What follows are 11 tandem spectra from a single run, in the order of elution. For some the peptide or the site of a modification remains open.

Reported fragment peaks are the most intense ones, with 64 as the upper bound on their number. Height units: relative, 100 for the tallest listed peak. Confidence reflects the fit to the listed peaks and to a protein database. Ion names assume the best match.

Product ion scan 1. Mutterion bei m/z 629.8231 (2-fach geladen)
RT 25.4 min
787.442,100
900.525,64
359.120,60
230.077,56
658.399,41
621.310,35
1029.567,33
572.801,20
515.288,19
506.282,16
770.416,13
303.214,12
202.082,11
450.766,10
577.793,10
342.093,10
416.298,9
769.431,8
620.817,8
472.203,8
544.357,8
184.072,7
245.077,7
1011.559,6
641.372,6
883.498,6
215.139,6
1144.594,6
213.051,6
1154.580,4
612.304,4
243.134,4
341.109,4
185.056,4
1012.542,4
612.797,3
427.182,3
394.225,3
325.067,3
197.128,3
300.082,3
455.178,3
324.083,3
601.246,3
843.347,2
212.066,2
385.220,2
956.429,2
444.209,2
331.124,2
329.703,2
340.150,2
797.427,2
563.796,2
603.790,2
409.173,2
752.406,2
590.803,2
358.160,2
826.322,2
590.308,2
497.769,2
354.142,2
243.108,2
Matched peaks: y_2 = 303.214; y_3 = 416.298; y_4 = 544.357; y_5 = 658.399; y_5^2+ = 329.703; y_6 = 787.442; y_6^2+ = 394.225; y_7 = 900.525; y_7^2+ = 450.766; y_8 = 1029.567; y_8^2+ = 515.288; y_9 = 1144.594; y_9^2+ = 572.801; b_2 = 230.077; b_3 = 359.120; b_4 = 472.203; b_5 = 601.246; b_7 = 843.347; b_8 = 956.429; y_5-NH3 = 641.372; y_6-H2O = 769.431; y_6-NH3 = 770.416; y_6-H2O^2+ = 385.220; y_7-NH3 = 883.498; y_8-H2O = 1011.559; y_8-NH3 = 1012.542; y_8-H2O^2+ = 506.282; y_9-H2O^2+ = 563.796; b_2-H2O = 212.066; b_2-NH3 = 213.051; b_3-H2O = 341.109; b_3-NH3 = 342.093; b_4-NH3 = 455.178; b_7-NH3 = 826.322; a_2 = 202.082; a_3 = 331.124; a_4 = 444.209; p-H2O^2+ = 620.817; p-NH3^2+ = 621.310; int EI-CO = 215.139; int NQ = 243.108; int EI = 243.134; int DE = 245.077; int DEI-H2O = 340.150; int DEI = 358.160
Matches:
- NDEIENQLKR, 0.99
Mods: none
Elemental formula: C51H87N17O20
Precursor error: +0.3 ppm

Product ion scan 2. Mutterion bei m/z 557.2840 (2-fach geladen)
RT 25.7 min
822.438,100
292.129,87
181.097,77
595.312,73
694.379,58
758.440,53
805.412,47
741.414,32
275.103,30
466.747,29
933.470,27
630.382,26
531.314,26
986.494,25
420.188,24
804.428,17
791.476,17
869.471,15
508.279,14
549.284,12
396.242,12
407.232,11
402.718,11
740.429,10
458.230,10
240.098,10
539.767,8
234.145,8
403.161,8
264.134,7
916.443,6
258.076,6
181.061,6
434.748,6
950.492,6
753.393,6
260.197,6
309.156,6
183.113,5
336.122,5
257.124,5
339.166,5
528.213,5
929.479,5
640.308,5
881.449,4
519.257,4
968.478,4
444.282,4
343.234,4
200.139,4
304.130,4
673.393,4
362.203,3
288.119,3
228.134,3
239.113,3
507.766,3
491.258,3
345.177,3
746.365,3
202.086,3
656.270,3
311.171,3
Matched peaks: y_2 = 260.197; y_3 = 407.232; y_4 = 508.279; y_5 = 595.312; y_6 = 694.379; y_7 = 822.438; y_8 = 950.492; b_2 = 292.129; b_3 = 420.188; b_4 = 519.257; y_3-CH4SO = 343.234; y_4-CH4SO = 444.282; y_4-NH3 = 491.258; y_5-CH4SO = 531.314; y_6-CH4SO = 630.382; y_7-CH4SO = 758.440; y_7-H2O = 804.428; y_7-NH3 = 805.412; y_7-H2O^2+ = 402.718; y_8-NH3 = 933.470; y_8-H2O^2+ = 466.747; b_2-NH3 = 275.103; b_3-NH3 = 403.161; a_2 = 264.134; int QV-CO = 200.139; int QV = 228.134; int QQ = 257.124; int STM[+15.9949] = 336.122
Matches:
- YQQVSTM[+15.9949]IK, 0.99
Mods: oxidation on M7
Elemental formula: C48H80N12O16S
Precursor error: -0.1 ppm

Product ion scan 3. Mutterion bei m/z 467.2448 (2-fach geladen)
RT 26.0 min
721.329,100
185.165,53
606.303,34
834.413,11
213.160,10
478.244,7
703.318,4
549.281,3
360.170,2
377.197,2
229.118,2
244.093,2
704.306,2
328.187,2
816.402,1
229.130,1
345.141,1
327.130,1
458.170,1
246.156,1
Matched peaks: y_2 = 246.156; y_3 = 377.197; y_4 = 478.244; y_5 = 549.281; y_6 = 606.303; y_7 = 721.329; y_8 = 834.413; b_2 = 213.160; b_3 = 328.187; y_2-NH3 = 229.130; y_3-NH3 = 360.170; y_7-H2O = 703.318; y_7-NH3 = 704.306; y_8-H2O = 816.402; a_2 = 185.165; int ID = 229.118; int DGA = 244.093; int DGAT = 345.141
Matches:
- VIDGATMAR, 0.99
Mods: none
Elemental formula: C38H68N12O13S
Precursor error: +0.1 ppm

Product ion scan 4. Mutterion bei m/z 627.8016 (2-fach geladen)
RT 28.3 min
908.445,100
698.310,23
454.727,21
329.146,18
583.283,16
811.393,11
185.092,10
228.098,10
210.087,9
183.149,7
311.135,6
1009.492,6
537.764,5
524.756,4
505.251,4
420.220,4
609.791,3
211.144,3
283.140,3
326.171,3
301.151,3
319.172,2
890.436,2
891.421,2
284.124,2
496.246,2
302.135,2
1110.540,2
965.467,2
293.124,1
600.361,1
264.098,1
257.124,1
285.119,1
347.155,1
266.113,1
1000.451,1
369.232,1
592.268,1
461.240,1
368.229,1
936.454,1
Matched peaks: y_3 = 319.172; y_4 = 420.220; y_5 = 583.283; y_6 = 698.310; y_7 = 811.393; y_8 = 908.445; y_8^2+ = 454.727; y_9 = 1009.492; y_9^2+ = 505.251; y_10 = 1110.540; b_4 = 347.155; y_8-H2O = 890.436; y_8-NH3 = 891.421; y_9-H2O^2+ = 496.246; b_3-H2O = 228.098; b_4-H2O = 329.146; int PI-CO = 183.149; int PI = 211.144; int PID = 326.171
Matches:
- GSTTPIDYTGSR, 0.99
Mods: none
Elemental formula: C52H83N15O21
Precursor error: -0.1 ppm

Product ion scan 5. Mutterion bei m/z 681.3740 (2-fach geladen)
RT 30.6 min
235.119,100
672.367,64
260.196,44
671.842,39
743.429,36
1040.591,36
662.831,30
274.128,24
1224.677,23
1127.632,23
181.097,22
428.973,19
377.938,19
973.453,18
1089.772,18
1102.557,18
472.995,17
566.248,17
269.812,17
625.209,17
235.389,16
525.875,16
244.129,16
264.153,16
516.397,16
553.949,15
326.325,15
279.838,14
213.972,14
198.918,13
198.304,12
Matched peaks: y_2 = 260.196; y_7 = 743.429; y_10 = 1040.591; y_11 = 1127.632; y_12 = 1224.677; b_2 = 235.119; b_11 = 1102.557; p-H2O^2+ = 672.367
Matches:
- HPSPVTPTVADLK, 0.90
Mods: none
Elemental formula: C61H100N16O19
Precursor error: -1.2 ppm

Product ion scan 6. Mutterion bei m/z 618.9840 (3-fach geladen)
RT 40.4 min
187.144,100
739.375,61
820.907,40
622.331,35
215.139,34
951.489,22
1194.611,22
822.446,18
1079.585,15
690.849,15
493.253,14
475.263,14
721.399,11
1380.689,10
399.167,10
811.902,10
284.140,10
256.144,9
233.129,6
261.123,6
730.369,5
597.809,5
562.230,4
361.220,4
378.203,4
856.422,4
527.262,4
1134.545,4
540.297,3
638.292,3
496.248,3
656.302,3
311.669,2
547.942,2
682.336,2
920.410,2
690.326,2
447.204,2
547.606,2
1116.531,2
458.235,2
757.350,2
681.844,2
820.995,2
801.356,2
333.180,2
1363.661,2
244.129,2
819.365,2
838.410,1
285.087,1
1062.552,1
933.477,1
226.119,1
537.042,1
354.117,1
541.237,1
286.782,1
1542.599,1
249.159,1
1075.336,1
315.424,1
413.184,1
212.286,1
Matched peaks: y_3 = 361.220; y_5 = 622.331; y_5^2+ = 311.669; y_6 = 721.399; y_7 = 822.446; y_8 = 951.489; y_9 = 1079.585; y_9^2+ = 540.297; y_10 = 1194.611; y_10^2+ = 597.809; y_12^2+ = 739.375; y_12^3+ = 493.253; y_13^2+ = 820.907; y_13^3+ = 547.606; b_2 = 215.139; b_3 = 378.203; b_9 = 1134.545; b_11 = 1380.689; b_11^2+ = 690.849; y_4-NH3 = 458.235; y_8-H2O = 933.477; y_9-NH3 = 1062.552; y_12-H2O^2+ = 730.369; y_13-H2O^2+ = 811.902; b_9-H2O = 1116.531; b_11-NH3 = 1363.661; b_11-H2O^2+ = 681.844; b_11-NH3^2+ = 682.336; a_2 = 187.144; int YP-CO = 233.129; int DK = 244.129; int PW-CO = 256.144; int YP = 261.123; int PW = 284.140; int PWD = 399.167; int YPW = 447.204; int PWDK = 527.262; int YPWD = 562.230; int PWDKE = 656.302; int PWDKET = 757.350; y_13^3+ M+1 = 547.942
Matches:
- TIYPWDKETVFNSVR, 0.99
Mods: none
Elemental formula: C86H127N21O25
Precursor error: -0.6 ppm

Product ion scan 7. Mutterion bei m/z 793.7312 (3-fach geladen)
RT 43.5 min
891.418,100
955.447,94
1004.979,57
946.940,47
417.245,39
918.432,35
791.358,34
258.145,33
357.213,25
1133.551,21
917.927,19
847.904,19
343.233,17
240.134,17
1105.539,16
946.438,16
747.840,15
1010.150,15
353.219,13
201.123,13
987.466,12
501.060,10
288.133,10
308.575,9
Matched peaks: y_3 = 417.245; y_12^2+ = 747.840; y_13^2+ = 791.358; y_14^2+ = 847.904; y_15^2+ = 891.418; y_16^2+ = 955.447; y_17^2+ = 1004.979; y_20^2+ = 1133.551; b_3 = 258.145; y_16-H2O^2+ = 946.438; y_16-NH3^2+ = 946.940; b_3-H2O = 240.134; b_4-H2O = 353.219; int SL = 201.123; int GSLV = 357.213
Matches:
- IGSLVQSLSQYAEDREADIER, 0.90
Mods: none
Elemental formula: C100H163N29O38
Precursor error: +0.2 ppm

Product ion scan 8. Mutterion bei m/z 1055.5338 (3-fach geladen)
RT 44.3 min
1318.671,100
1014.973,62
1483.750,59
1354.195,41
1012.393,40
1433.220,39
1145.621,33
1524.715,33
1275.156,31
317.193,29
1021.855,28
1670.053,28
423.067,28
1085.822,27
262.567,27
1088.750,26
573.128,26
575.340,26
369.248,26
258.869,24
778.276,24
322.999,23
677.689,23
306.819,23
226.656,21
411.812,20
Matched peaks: y_3 = 317.193; y_23^2+ = 1145.621; y_26^2+ = 1275.156; y_27^2+ = 1318.671; y_28^2+ = 1354.195; y_30^2+ = 1433.220; y_31^2+ = 1483.750; y_32^3+ = 1021.855
Matches:
- TPTGTASSGDAAGPRPLSAAEVQNIIQAADAAR, 0.60
- none of these, 0.40

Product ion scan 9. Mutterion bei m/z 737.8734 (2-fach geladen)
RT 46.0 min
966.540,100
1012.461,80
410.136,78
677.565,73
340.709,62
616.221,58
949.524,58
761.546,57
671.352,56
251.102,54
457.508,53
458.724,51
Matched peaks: y_9 = 966.540; b_3 = 410.136; y_9-NH3 = 949.524; y_12-H2O^2+ = 671.352; a_2 = 251.102
Matches:
- DYMVPSVWGPVPK, 0.60
- none of these, 0.40

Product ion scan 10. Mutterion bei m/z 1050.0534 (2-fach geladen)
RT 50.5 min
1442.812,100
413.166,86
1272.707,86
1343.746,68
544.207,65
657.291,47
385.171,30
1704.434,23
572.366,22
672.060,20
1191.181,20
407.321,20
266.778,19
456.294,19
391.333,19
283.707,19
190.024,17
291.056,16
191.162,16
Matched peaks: y_4 = 456.294; y_12 = 1272.707; y_13 = 1343.746; y_14 = 1442.812; b_4 = 413.166; b_5 = 544.207; b_6 = 657.291; a_4 = 385.171
Matches:
- [-17.0265]-QSDVMIVAGTLTNKMAPALR, 0.90
Mods: cyclisation to pyroglutamate on the N-terminus
Elemental formula: C90H155N25O28S2
Precursor error: +0.4 ppm

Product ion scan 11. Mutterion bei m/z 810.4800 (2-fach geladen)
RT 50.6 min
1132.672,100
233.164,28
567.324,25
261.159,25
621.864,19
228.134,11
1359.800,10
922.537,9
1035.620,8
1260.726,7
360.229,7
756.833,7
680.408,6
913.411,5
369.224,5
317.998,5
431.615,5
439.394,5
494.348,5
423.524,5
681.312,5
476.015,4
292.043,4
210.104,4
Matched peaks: y_3 = 369.224; y_5 = 567.324; y_6 = 680.408; y_8 = 922.537; y_9 = 1035.620; y_10 = 1132.672; y_11 = 1260.726; y_12 = 1359.800; b_2 = 261.159; b_3 = 360.229; y_11-H2O^2+ = 621.864; a_2 = 233.164; int VQ = 228.134
Matches:
- LFVQPIELLPTPPR, 0.99
Mods: none
Elemental formula: C78H126N18O19
Precursor error: +0.5 ppm

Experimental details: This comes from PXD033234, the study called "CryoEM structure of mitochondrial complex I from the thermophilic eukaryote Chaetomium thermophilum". The sample under study is from Thermochaetoides thermophila. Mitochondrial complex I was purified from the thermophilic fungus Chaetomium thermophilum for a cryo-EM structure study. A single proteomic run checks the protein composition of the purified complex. Sample conditions: material: purified mitochondrial complex I. The protease here was trypsin. Fragmentation was carried out by HCD, with Orbitrap Fusion Lumos as the instrument.